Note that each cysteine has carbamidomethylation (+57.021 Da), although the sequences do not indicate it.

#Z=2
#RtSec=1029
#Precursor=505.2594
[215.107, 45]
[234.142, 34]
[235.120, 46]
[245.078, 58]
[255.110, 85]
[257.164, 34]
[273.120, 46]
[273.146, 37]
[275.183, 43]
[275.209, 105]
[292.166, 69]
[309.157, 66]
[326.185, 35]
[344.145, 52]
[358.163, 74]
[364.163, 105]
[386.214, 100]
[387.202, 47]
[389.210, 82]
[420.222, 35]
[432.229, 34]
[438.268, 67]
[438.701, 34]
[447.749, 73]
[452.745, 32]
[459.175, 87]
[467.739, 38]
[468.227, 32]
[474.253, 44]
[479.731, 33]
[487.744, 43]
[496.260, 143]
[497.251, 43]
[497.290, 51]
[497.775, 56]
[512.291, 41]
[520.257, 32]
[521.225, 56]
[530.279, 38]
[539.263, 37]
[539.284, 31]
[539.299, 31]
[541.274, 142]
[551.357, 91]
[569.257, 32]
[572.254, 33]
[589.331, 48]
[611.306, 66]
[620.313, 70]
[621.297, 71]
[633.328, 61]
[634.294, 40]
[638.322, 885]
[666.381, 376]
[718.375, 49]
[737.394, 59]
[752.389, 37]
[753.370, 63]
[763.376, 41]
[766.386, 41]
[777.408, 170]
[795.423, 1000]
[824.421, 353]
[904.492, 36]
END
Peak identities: {"y2 +KK": 275.21, "y3 +Y": 438.27, "y4 +L": 551.36, "y5 +D": 666.38, "y6 +E": 795.42, "y7++ +V": 447.75, "b3 +DVE": 344.15, "b4 +D": 459.18, "b5 +L": 572.25, "y6-H2O": 777.41, "y6-H2O++": 389.21, "prec-H2O++": 496.26, "int EDL": 358.16, "int EDLY": 521.23}
Possible peptides:
1. DVEDLYKK [0.90]
Bond coverage: 6 of 7
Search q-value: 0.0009
Measured neutral mass: 1008.504 Da
Stretches of unproven order: none

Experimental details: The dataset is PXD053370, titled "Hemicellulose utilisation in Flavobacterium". This sample is of Flavobacterium sp. F52 origin. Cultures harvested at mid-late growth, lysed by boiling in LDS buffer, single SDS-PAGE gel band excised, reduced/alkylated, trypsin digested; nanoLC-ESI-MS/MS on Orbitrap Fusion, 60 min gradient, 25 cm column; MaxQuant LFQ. Conditions of this sample: strain: DSM2064 (UW101); material: whole cells; medium: minimal A medium with xyloglucan. The protease here was trypsin. The mass spectrometer was Orbitrap Fusion.